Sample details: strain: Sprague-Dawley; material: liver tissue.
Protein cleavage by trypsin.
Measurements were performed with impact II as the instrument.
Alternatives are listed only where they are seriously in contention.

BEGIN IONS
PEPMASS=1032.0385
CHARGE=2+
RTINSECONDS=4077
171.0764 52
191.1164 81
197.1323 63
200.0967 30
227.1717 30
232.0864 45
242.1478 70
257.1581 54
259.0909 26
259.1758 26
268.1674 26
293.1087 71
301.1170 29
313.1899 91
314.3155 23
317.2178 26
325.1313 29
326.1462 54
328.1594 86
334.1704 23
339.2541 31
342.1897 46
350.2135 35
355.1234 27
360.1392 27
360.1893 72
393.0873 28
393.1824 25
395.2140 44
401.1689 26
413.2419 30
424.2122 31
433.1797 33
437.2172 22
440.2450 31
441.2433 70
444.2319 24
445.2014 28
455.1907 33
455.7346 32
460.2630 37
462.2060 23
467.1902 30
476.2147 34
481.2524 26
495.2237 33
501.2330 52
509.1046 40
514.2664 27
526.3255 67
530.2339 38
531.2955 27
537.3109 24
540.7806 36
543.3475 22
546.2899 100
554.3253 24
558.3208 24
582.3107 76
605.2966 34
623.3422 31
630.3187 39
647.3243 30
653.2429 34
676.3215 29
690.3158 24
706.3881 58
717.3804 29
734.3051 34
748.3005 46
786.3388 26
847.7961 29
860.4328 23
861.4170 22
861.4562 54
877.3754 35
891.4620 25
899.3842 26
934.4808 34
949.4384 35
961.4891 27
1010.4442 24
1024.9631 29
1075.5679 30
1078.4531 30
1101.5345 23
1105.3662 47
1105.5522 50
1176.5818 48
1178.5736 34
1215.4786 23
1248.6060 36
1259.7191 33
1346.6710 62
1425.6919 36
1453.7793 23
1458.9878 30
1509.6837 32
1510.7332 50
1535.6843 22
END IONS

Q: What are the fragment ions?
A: y5 at 546.2899 | y6 at 647.3243 | y8 at 860.4328 | y9 at 961.4891 | y11 at 1105.5522 | y12 at 1176.5818 | y14 at 1346.6710 | b3 at 242.1478 | b4 at 313.1899 | b5 at 441.2433 | b6 at 554.3253 | b7 at 717.3804 | y6-NH3 at 630.3187 | b5-NH3 at 424.2122 | b6-NH3 at 537.3109

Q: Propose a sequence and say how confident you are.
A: AGIAQLYGIAGSTNVTGDQVK
Confidence in the match: firm, 99%

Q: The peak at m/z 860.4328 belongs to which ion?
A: You are looking at y8 at m/z 860.4328, which corresponds to the last 8 residues (NVTGDQVK), charge 1+.

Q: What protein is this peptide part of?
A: Fructose-1,6-bisphosphatase 1 (Fbp1, P19112), residues 52 to 72.